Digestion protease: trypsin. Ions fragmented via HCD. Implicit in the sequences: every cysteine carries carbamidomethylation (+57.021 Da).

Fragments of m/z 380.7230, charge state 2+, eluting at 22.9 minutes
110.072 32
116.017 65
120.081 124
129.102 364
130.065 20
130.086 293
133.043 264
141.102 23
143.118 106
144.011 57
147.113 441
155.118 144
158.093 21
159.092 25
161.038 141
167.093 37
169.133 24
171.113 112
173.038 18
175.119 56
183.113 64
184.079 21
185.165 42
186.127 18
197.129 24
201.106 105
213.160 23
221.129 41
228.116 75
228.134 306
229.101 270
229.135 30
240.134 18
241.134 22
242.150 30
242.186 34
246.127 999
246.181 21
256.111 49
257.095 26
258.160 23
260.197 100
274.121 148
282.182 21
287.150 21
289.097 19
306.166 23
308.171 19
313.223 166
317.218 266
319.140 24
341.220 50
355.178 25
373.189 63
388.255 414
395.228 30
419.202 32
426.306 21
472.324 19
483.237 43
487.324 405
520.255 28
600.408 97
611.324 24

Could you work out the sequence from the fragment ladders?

The precursor has m/z 380.7230 and charge 2+, which gives a neutral mass of 759.431 Da.

y fragments, read from the C-terminus, starting with one water and one proton (19.018):
y1 147.113: +128.095 = K
y2 260.197: +113.084 = L/I
y3 317.218: +57.021 = G
y4 388.255: +71.037 = A
y5 487.324: +99.069 = V
y6 600.408: +113.084 = L/I
Step from the final y ion to the whole peptide (MH+): 160.03 = C(+57.02)

For the b series, read from the N-terminus and start from a proton (1.007):
b2 274.121: +273.114 = a gap, perhaps C(+57.02) + L/I, or S + W
b3 373.189: +99.068 = V

Matched peptide: CLVAGLK. Calculated mass: 759.431 Da. Note that the steps do not separate L from I.

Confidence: 99%
Identified fragments:
y1-H2O 129.102
y1-NH3 130.086
a1 133.043
internal VA-CO 143.118
y1 147.113
internal VA 171.113
internal LV-CO 185.165
internal LV 213.160
internal VAG 228.134
internal AGL 242.150
y2-H2O 242.186
a2 246.127
b2-H2O 256.111
y2 260.197
b2 274.121
y3 317.218
internal LVAG 341.220
b3-H2O 355.178
b3 373.189
y4 388.255
b5-H2O 483.237
y5 487.324
y6 600.408